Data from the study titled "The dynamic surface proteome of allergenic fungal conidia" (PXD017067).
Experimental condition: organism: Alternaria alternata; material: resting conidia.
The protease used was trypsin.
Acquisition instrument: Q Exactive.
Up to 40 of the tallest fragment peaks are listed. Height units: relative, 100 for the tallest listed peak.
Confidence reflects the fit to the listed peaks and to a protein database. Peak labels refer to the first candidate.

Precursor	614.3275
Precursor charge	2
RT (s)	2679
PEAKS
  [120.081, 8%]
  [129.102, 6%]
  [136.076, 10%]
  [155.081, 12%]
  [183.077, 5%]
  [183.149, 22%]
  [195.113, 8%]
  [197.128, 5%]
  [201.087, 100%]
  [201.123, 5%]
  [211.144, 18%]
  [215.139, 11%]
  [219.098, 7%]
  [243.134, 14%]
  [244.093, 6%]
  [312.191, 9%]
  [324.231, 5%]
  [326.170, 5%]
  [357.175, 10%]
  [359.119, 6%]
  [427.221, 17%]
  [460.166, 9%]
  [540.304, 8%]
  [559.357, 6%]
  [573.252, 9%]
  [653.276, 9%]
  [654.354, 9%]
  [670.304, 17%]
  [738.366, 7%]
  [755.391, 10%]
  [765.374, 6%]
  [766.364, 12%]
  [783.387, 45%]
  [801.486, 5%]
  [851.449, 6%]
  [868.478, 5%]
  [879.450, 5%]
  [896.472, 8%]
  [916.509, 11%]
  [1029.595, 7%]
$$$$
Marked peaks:
* 219.098 = y2 +EA
* 211.144 = b2 +LP
* 324.231 = b3 +I
* 540.304 = b5 +TD
* 654.354 = b6 +N
* 783.387 = b7 +E
* 896.472 = b8 +L
* 201.087 = y2-H2O
* 765.374 = b7-H2O
* 766.364 = b7-NH3
* 879.450 = b8-NH3
* 183.149 = a2
* 755.391 = a7
* 868.478 = a8
* 197.128 = int IT-H2O
* 215.139 = int IT
* 243.134 = int EL
* 244.093 = int NE
* 312.191 = int PIT
* 357.175 = int NEL
* 359.119 = int DNE
* 427.221 = int PITD
* 460.166 = int TDNE
* 670.304 = int PITDNE
Candidate peptides:
#1 LPITDNELIEA	99%
Theoretical neutral mass: 1226.6394 Da
Mass error: +0.8 ppm
Explained intensity: 75%
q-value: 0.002
Protein match: 60S ribosomal protein (AA0117_g6745, A0A177D905)
Position in protein: 167-177
Peptide ends: one end was not made by the enzyme
Residues the ladder does not order: L1-P2, T4-D5, E10-A11